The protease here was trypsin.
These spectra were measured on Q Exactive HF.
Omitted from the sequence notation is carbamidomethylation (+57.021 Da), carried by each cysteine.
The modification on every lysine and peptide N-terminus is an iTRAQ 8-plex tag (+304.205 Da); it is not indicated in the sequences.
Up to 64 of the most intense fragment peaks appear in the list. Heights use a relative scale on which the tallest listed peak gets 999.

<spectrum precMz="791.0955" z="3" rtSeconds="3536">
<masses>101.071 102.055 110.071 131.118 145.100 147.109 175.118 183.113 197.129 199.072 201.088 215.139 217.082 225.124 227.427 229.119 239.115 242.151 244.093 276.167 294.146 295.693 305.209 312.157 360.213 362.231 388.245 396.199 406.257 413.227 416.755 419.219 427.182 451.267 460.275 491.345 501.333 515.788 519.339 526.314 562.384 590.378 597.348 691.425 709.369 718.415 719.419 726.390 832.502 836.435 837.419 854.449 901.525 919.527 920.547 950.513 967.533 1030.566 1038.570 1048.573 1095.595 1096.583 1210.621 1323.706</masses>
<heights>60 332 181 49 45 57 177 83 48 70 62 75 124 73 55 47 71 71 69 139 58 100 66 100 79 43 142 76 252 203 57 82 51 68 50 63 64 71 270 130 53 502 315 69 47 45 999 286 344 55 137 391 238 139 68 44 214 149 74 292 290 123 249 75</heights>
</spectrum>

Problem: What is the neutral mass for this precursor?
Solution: Using (m/z − 1.00728) × 3, the mass is 2370.265 Da.

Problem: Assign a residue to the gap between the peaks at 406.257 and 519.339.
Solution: The separation is 113.082, consistent with leucine or isoleucine (L/I) at residue mass 113.084.

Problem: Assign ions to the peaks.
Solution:
ion	m/z
y1+	175.118
y2+	276.167
y3+	413.227
y4+	526.314
y5+	597.348
y6+	726.390
y7+	854.449
y8+	967.533
y9+	1038.570
y10+	1095.595
y11+	1210.621
y12+	1323.706
b1+	406.257
b2+	519.339
b3+	590.378
b4+	719.419
b5+	832.502
b6+	919.527
b7+	1048.573
y3-NH3+	396.199
y6-NH3+	709.369
y7-H2O+	836.435
y7-NH3+	837.419
y7-NH3++	419.219
y8-NH3+	950.513
b2-H2O+	501.333
b6-H2O+	901.525
b7-H2O+	1030.566
a2+	491.345
a3+	562.384
a4+	691.425
int(SE-H2O)	199.072
int(AE)	201.088
int(SE)	217.082
int(LD)	229.119
int(HT)	239.115
int(LQ)	242.151
int(DGA)	244.093
Q immonium	101.071
E immonium	102.055
H immonium	110.071

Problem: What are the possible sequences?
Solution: TLAELSELDGALQEALHTR 0.99